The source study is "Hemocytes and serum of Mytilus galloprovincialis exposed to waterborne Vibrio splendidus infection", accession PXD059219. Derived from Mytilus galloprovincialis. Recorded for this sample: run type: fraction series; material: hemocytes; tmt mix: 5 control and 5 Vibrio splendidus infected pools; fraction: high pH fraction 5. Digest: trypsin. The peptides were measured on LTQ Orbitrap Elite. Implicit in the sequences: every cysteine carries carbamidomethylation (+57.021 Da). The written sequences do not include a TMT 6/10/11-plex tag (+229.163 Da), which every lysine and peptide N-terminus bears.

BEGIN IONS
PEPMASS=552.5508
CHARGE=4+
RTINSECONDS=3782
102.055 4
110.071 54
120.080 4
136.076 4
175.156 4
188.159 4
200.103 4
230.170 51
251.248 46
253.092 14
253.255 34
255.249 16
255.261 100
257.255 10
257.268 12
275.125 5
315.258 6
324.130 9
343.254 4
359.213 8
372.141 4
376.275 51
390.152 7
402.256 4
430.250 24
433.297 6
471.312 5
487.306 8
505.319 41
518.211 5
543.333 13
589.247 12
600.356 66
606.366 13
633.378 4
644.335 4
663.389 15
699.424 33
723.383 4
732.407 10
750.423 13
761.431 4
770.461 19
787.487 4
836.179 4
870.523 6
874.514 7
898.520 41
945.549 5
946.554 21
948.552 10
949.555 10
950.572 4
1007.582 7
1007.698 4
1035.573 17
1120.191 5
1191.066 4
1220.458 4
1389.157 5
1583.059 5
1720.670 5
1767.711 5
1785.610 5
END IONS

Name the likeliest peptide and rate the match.
EALGVAQHHDAVSGTEK [almost certain]

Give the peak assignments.
102.055 (immonium E) | 110.071 (immonium H) | 200.103 (internal-AQ) | 230.170 (cleaved tag) | 253.092 (internal-HD) | 275.125 (internal-HH) | 324.130 (internal-HDA) | 359.213 (b1) | 376.275 (y1) | 390.152 (internal-HHD) | 402.256 (a2) | 430.250 (b2) | 487.306 (y2-H2O) | 505.319 (y2) | 518.211 (internal-QHHD) | 543.333 (b3) | 600.356 (b4) | 606.366 (y3) | 644.335 (b10^2) | 663.389 (y4) | 699.424 (b5) | 732.407 (y5-H2O) | 750.423 (y5) | 770.461 (b6) | 870.523 (a7) | 898.520 (b7) | 1007.582 (a8) | 1035.573 (b8)

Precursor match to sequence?
The mass error is -0.3 ppm, as the calculated m/z is 552.5510.

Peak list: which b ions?
b1, b2, b3, b4, b5, b6, b7, b8 and b10.

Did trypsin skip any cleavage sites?
Missed sites: 0.